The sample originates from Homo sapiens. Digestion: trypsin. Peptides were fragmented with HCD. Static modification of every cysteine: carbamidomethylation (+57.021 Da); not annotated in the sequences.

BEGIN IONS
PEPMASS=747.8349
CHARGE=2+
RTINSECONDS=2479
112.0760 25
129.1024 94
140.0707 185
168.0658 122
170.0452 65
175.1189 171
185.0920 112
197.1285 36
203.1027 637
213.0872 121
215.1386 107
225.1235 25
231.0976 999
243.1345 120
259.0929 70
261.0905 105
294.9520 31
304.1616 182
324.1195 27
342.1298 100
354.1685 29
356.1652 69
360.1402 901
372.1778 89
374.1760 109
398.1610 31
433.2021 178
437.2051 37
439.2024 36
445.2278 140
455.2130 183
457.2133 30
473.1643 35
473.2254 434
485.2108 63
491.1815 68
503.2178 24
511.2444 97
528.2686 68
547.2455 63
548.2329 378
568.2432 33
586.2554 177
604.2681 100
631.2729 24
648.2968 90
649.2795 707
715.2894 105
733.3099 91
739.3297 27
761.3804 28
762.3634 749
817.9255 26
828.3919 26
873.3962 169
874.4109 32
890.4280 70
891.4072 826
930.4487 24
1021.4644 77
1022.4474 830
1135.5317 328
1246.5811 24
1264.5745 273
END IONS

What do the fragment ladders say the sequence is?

Precursor neutral mass is 1493.655 Da (m/z 747.8349, charge state 2+).

y ladder from the C-terminus, baseline water + proton = 19.018:
y1 175.1189: +156.1011 = R
y2 304.1616: +129.0427 = maybe E
y3 433.2021: +129.0405 = E
y4 548.2329: +115.0308 = D
y5 649.2795: +101.0466 = T
y6 762.3634: +113.0839 = L/I
y7 891.4072: +129.0438 = E
y8 1022.4474: +131.0402 = M
y9 1135.5317: +113.0843 = L/I
y10 1264.5745: +129.0428 = E
Final y -> MH+: 230.09 = possibly E + T (order not shown)

Series: b; read from: N-terminus; start: a proton (1.007):
b2 231.0976: +230.0903 = possibly E + T, or M + V (order not shown)
b3 360.1402: +129.0426 = E
b4 473.2254: +113.0852 = L/I
b5 604.2681: +131.0427 = M
b6 733.3099: +129.0418 = E

Sequence with mass gaps: [230.0903]ELMELTDE[129.0427]R. Leu and Ile weigh the same, so both are written L.

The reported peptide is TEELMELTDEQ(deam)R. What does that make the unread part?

230.0903 = TE (calculated 230.090)
129.0427 = Q(deam) (calculated 129.043)
The peptide's calculated mass is 1493.656 Da.

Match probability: 0.99
Interpreted peaks: b2 231.0976, b3 360.1402, y8 1022.4474, y7 891.4072, y6 762.3634, y5 649.2795, a2 203.1027, b4 473.2254, y4 548.2329, y9 1135.5317, y10 1264.5745, b4-H2O 455.2130, y2 304.1616, y3 433.2021, b5-H2O 586.2554, y1 175.1189, y7-H2O 873.3962, a4 445.2278, b2-H2O 213.0872, EL internal 243.1345, ELM internal 374.1760, LT internal 215.1386, ME internal 261.0905, b3-H2O 342.1298, b5 604.2681, b6 733.3099, EEL internal 372.1778, EE internal 259.0929, ELM-H2O internal 356.1652, y7-H2O(2+) 437.2051, LT-H2O internal 197.1285, EEL-H2O internal 354.1685, p-NH3(2+) 739.3297, EL-H2O internal 225.1235, y8-NH3(2+) 503.2178, y5-H2O 631.2729